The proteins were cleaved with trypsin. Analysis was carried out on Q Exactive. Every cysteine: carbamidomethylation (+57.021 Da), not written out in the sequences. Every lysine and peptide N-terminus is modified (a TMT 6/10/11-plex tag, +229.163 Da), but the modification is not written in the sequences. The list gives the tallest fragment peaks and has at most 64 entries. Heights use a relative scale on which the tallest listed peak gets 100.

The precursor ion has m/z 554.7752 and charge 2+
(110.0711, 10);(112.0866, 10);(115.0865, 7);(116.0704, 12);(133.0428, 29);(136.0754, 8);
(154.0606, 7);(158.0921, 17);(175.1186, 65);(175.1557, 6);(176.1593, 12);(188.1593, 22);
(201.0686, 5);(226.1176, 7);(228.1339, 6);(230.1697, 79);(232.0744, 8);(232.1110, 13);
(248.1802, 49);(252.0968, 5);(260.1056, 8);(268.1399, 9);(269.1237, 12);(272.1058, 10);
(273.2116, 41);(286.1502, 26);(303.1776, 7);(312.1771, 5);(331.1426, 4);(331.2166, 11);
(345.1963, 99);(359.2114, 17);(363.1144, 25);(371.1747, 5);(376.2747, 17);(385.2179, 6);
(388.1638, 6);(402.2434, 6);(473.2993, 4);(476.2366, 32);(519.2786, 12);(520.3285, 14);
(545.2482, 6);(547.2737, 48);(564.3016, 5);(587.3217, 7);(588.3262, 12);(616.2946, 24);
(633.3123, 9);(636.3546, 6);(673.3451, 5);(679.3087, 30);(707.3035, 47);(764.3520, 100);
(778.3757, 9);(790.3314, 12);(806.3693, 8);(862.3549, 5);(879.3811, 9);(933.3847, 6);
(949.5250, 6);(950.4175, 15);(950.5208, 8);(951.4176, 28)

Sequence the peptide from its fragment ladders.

The uncharged mass of the precursor at m/z 554.7752 (2+) is 1107.536 Da.

y ladder as read from the C-terminus, with water plus a proton (19.018) as the base:
y1 175.1186: +156.1008 = R
y2 303.1776: +128.0590 = Q
y3 402.2434: +99.0658 = V
y5 633.3123: +231.0689 = a gap consistent with A + C(+57.02)
y6 764.3520: +131.0397 = M
Interval from the last y ion to the full peptide (MH+): 344.19 = tentatively D, after taking off the terminal +229.16

b ladder from the N-terminus, baseline proton = 1.007:
b1 345.1963: +344.1890 = tentatively D, after taking off the terminal +229.16
b2 476.2366: +131.0403 = M
b3 547.2737: +71.0371 = A
b4 707.3035: +160.0298 = C(+57.02)
b5 806.3693: +99.0658 = V
From the last b ion to the whole peptide (MH+ - H2O): 284.16 = a gap consistent with Q + R

Combined: <gap 344.1890>MACVQR. These steps give only the mass of each gap.

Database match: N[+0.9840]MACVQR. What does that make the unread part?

The gap of 344.1890 is [+229.1629]-N[+0.9840], calculated 344.190.
Whole peptide: calculated 1107.537 Da, measured 1107.536.

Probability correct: 0.99
Peaks accounted for: 175.1186 y1, 303.1776 y2, 402.2434 y3, 633.3123 y5, 764.3520 y6, 345.1963 b1, 476.2366 b2, 547.2737 b3, 707.3035 b4, 806.3693 b5, 158.0921 y1-NH3, 286.1502 y2-NH3, 385.2179 y3-NH3, 545.2482 y4-NH3, 519.2786 a3, 679.3087 a4, 778.3757 a5, 228.1339 internal-VQ, 232.0744 internal-AC, 232.1110 internal-CV-CO, 260.1056 internal-CV, 331.1426 internal-ACV, 363.1144 internal-MAC, 388.1638 internal-CVQ, 112.0866 imm(R-NH3), 133.0428 imm(C(cam)), 230.1697 tag ion